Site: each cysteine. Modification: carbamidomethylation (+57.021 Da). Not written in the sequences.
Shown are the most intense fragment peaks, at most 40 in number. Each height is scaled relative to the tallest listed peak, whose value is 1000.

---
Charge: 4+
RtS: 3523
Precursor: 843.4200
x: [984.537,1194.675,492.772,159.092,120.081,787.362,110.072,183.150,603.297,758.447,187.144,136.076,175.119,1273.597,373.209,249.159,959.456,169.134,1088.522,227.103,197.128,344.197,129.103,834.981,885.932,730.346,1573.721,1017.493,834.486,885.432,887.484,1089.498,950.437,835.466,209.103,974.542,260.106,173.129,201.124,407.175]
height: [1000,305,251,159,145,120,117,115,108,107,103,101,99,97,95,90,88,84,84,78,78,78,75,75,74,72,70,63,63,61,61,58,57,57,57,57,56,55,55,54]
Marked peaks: 175.119 y1+ +R, 758.447 y6+, 887.484 y7+ +E, 984.537 y8+ +P, 492.772 y8++, 1194.675 y10+ +PL, 1088.522 b9+, 1273.597 b11+ +GQ, 730.346 b12++ +W, 1573.721 b13+ +N, 787.362 b13++, 885.432 b15++ +PV, 950.437 b16-NH3++, 249.159 a2+, 169.134 int(PV-CO), 197.128 int(PV), 227.103 int(Q(deam)P), 344.197 int(PVF), 110.072 immonium H, 120.081 immonium F, 136.076 immonium Y, 159.092 immonium W, 885.932 b15++ isotope
Possible sequences:
- YINFEHNVAGQWNPVFMQ(deam)PLPEEEIVIR 0.80
- YINFEHNVAGQWNPVFMQPLPEEEIVIR picked at isotope +1 0.05
- none of these 0.15
Protein match: Nuclear pore complex protein Nup160 (NUP160, Q12769)
Species: Homo sapiens

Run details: The sample was sourced from Homo sapiens. Protein digestion was performed with trypsin. Fragmented by HCD.